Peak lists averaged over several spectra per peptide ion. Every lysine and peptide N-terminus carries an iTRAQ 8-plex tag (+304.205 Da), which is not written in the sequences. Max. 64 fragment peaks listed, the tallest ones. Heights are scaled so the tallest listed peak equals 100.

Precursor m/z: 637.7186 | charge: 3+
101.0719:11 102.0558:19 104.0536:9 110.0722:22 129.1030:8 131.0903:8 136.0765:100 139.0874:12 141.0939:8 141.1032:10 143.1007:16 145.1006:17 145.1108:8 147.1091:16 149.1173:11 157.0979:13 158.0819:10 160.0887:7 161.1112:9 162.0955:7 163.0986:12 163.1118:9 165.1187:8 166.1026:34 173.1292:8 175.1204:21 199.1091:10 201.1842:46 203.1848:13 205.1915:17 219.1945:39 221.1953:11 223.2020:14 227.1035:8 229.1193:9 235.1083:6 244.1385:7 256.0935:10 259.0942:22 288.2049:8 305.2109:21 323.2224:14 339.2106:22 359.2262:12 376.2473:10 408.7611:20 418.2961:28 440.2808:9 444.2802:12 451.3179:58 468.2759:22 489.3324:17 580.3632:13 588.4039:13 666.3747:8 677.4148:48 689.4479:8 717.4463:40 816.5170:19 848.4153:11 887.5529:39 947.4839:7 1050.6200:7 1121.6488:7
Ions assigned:
- y1+ +K, 451.3179
- y2+ +E, 580.3632
- y3+ +P, 677.4148
- y3++, 339.2106
- b1+ +I, 418.2961
- b2+ +A, 489.3324
- b3+ +V, 588.4039
- b4+ +E, 717.4463
- b5+ +V, 816.5170
- b6+ +A, 887.5529
- b7+ +Y, 1050.6200
- b8+ +A, 1121.6488
- a4+, 689.4479
- immonium E, 102.0558
- immonium Y, 136.0765
- intact tag, 305.2109
Call: IAVEVAYALPEK, probability 99%
PTMs: only the fixed ones
Calculated monoisotopic mass: 1910.1338 Da
Species: Escherichia coli
Stretches of unproven order: none

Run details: Sample from Escherichia coli. The technique used to fragment the peptides was HCD.